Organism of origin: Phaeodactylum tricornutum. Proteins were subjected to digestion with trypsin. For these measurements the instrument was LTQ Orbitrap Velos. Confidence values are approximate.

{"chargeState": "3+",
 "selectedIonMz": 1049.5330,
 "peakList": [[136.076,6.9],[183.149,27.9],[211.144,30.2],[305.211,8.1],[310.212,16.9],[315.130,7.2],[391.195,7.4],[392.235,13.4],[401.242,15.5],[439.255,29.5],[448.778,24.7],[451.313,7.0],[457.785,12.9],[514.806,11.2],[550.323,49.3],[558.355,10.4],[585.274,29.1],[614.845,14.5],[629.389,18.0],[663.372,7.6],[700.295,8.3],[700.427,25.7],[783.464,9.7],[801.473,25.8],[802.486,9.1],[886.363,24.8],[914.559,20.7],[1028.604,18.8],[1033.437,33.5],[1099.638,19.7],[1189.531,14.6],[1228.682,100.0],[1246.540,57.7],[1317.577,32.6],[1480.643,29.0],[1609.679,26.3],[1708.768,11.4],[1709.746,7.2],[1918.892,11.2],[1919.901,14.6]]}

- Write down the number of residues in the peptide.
  It contains 28 residues.

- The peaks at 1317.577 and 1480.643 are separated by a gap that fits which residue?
  gap=163.066; residue=tyrosine (Y); residue mass=163.063

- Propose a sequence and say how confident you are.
  [iTRAQ8plex]-GPVAATINAEPIVEYAGGVFGEDGHSQ[Deamidated]R
Posterior probability: 95%

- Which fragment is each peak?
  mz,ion
391.195,y3+
585.274,y5+
700.295,y6+
886.363,y8+
1033.437,y9+
1189.531,y11+
1246.540,y12+
1317.577,y13+
1480.643,y14+
1609.679,y15+
1708.768,y16+
1918.892,y18+
558.355,b3+
629.389,b4+
700.427,b5+
801.473,b6+
914.559,b7+
1028.604,b8+
1099.638,b9+
1228.682,b10+
783.464,b6-H2O+
183.149,internal PI-CO
211.144,internal PI
310.212,internal PIV
315.130,internal NAE
439.255,internal EPIV
136.076,imm Y
305.211,tag ion
1919.901,y18+ isotope

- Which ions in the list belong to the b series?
  b3, b4, b5, b6, b7, b8, b9 and b10.

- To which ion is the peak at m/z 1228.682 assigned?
  That's b10+ at m/z 1228.682, in other words the first 10 residues (GPVAATINAE), charge 1+.

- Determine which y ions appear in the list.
  y3, y5, y6, y8, y9, y11, y12, y13, y14, y15, y16 and y18.

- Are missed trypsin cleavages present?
  None.